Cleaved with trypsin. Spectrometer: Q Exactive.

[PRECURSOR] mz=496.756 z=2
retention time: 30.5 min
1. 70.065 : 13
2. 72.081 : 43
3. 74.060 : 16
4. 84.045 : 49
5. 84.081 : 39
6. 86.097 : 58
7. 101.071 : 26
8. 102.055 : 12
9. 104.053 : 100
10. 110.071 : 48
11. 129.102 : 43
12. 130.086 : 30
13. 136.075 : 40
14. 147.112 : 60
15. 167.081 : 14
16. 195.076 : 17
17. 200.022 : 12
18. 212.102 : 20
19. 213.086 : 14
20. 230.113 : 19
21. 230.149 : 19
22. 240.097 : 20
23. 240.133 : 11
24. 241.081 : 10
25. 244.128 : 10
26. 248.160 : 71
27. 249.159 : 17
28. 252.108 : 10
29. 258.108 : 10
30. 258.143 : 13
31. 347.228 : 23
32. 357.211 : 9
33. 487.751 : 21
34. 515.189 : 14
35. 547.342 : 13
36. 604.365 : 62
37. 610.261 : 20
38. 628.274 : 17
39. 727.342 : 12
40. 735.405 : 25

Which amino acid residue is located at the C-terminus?
Lysine (K)

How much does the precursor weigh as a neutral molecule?
The expression (m/z − 1.00728) × 2 evaluates to 991.497 Da.

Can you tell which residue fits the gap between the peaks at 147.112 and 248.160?
The separation is 101.048, consistent with threonine (T) at residue mass 101.048.

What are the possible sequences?
QEMGSIVTK 99%

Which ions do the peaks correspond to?
imm(M) (104.05) | y2 (248.16) | y6 (604.37) | y1 (147.11) | imm(L/I) (86.10) | imm(E-H2O) (84.05) | imm(V) (72.08) | y1-H2O (129.10) | imm(K-NH3) (84.08) | y1-NH3 (130.09) | a1 (101.07) | y7 (735.41) | y3 (347.23) | prec-H2O++ (487.75) | b2-H2O (240.10) | a2 (230.11) | y2-H2O (230.15) | b6-H2O (628.27) | imm(T) (74.06) | b5-H2O (515.19) | internal GSI (258.14) | y5 (547.34) | imm(E) (102.06) | b7-H2O (727.34) | internal GSI-H2O (240.13) | b2-NH3 (241.08) | b2 (258.11) | internal GSIV (357.21)